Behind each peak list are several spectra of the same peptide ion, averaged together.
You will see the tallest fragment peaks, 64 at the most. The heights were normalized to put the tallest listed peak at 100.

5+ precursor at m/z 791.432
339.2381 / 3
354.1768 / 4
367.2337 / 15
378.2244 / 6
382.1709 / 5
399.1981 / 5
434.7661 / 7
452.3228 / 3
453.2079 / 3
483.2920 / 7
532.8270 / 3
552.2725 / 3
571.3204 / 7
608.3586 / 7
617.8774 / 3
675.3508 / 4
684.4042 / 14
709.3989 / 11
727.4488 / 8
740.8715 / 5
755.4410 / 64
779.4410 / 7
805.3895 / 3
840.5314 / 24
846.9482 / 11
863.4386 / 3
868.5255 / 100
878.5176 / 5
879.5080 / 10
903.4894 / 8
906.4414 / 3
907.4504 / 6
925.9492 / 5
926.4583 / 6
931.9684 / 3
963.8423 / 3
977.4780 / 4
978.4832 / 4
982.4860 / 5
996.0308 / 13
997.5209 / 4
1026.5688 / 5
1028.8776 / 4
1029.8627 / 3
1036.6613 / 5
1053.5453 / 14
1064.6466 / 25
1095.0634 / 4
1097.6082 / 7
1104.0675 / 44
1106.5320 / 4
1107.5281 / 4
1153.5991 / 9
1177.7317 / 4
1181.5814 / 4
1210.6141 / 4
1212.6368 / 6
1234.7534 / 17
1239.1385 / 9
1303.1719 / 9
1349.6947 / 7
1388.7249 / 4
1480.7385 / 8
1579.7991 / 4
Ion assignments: 709.40: y7, 879.51: y9 +GI, 1026.57: y10 +F, 1097.61: y11 +A, 1212.64: y12 +D, 1349.69: y13 +H, 675.35: y13++, 1480.74: y14 +M, 740.87: y14++, 1579.80: y15 +V, 846.95: y16++ +L, 903.49: y17++ +I, 996.03: y19++ +GQ, 1053.55: y20++ +D, 1104.07: y21++ +T, 1153.60: y22++ +V, 963.84: y29+++, 571.32: b5, 684.40: b6 +L, 755.44: b7 +A, 378.22: b7++, 868.53: b8 +I, 434.77: b8++, 483.29: b9++ +P, 1064.65: b10 +V, 532.83: b10++, 1177.73: b11 +I, 1234.75: b12 +G, 617.88: b12++, 339.24: y3-H2O, 1095.06: y21-H2O++, 727.45: a7, 840.53: a8, 1036.66: a10, 367.23: internal PVIG
Peptide call: RITEALAIPVIGIGAGN(+0.98)VTDGQILVMHDAFGITGGHIPK [firm, 99%]
Molecular formula: C177H290N48O52S | Theoretical neutral mass: 3952.1244 Da | Taxon: Escherichia coli | Order taken from the database: R1-A5, I13-N17, G21-Q22, G31-I32, T33-K39

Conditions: The sample derives from Escherichia coli. Tandem mass spectra were obtained by HCD.